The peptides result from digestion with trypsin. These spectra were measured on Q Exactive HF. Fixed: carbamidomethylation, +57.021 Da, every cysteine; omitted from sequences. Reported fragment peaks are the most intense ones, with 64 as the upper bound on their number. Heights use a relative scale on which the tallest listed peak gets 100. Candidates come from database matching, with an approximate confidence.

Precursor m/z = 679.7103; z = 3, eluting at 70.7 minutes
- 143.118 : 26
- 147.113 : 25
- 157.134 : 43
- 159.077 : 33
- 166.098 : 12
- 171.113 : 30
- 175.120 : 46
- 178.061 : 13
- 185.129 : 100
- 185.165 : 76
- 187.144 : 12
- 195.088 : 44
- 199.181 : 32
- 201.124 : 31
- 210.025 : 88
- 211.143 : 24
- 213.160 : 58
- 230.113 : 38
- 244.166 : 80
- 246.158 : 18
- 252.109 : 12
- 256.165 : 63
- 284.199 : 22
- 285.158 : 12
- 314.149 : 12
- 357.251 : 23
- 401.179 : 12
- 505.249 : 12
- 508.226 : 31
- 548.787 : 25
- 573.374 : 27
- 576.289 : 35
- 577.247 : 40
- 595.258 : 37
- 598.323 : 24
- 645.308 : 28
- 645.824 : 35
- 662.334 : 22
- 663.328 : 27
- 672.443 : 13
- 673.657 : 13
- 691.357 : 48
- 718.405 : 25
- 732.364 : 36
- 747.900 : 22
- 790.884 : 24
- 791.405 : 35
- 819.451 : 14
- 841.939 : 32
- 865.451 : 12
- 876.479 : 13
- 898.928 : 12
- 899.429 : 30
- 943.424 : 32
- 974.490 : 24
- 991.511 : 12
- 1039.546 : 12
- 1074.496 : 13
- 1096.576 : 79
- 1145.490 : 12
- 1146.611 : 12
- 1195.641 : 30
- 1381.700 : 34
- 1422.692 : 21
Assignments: 175.120: y1; 573.374: y5; 672.443: y6; 1039.546: y9; 1096.576: y10; 548.787: y10++; 1195.641: y11; 598.323: y11++; 1381.700: y13; 691.357: y13++; 747.900: y14++; 791.405: y15++; 841.939: y16++; 185.129: b2; 256.165: b3; 157.134: a2
Rank 1: IAAVTSLGEVGDDHVTALIR (0.90)
Modifications: none
Formula: C88H149N25O30
Precursor error: +9.2 ppm
Bond coverage: 12 of 19
Precursor neutral mass: 2036.109 Da
Order taken from the database: I1-A2, G8-E9, D12-H14, T16-I19